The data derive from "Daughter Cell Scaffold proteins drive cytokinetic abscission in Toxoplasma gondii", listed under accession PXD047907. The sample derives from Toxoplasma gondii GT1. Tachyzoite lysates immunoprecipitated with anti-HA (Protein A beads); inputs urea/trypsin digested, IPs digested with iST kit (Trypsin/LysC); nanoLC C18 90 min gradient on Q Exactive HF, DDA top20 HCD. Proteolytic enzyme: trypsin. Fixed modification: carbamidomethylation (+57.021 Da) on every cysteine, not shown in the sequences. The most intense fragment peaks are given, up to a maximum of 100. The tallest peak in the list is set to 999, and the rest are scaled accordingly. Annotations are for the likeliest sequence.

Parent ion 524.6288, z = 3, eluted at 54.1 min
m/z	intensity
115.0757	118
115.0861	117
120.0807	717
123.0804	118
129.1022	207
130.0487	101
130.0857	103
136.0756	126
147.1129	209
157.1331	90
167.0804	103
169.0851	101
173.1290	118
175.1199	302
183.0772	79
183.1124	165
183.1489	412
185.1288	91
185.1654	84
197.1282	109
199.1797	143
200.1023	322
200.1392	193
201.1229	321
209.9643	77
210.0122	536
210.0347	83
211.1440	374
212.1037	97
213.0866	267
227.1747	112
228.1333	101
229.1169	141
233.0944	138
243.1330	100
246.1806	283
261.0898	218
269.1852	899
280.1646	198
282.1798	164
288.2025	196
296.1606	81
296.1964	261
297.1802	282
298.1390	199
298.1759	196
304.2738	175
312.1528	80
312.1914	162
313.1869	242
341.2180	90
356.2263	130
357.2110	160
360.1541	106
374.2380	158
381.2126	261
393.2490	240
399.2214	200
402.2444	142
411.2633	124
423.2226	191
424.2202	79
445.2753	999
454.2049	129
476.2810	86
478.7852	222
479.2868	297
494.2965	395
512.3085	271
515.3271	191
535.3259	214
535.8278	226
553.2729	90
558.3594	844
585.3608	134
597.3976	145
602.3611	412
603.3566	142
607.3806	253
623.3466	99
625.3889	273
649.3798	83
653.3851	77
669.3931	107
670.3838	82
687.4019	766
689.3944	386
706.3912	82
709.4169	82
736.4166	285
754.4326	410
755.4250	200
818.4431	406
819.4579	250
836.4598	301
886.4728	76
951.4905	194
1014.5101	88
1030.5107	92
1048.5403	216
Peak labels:
147.1129 → y1 +K
246.1806 → y2 +V
374.2380 → y3 +Q
445.2753 → y4 +A
558.3594 → y5 +I
687.4019 → y6 +E
818.4431 → y7 +M
312.1914 → b3 +TPL
399.2214 → b4 +S
512.3085 → b5 +L
625.3889 → b6 +L
754.4326 → b7 +E
1014.5101 → b9 +ME
129.1022 → y1-H2O
130.0857 → y1-NH3
356.2263 → y3-H2O
357.2110 → y3-NH3
669.3931 → y6-H2O
381.2126 → b4-H2O
494.2965 → b5-H2O
607.3806 → b6-H2O
736.4166 → b7-H2O
597.3976 → a6
280.1646 → internal PLS-H2O
298.1759 → internal PLS
313.1869 → internal IAQ
653.3851 → internal PLSLLE
Call: TPLSLLEMEIAQVK
Estimated confidence: 0.99
Error: +0.3 ppm
Share of listed intensity explained: 36%
Backbone bonds with an ion: 11 of 13
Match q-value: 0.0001
Taxon: Toxoplasma gondii
Neutral mass: 1570.865 Da
Stretches of unproven order: T1-L3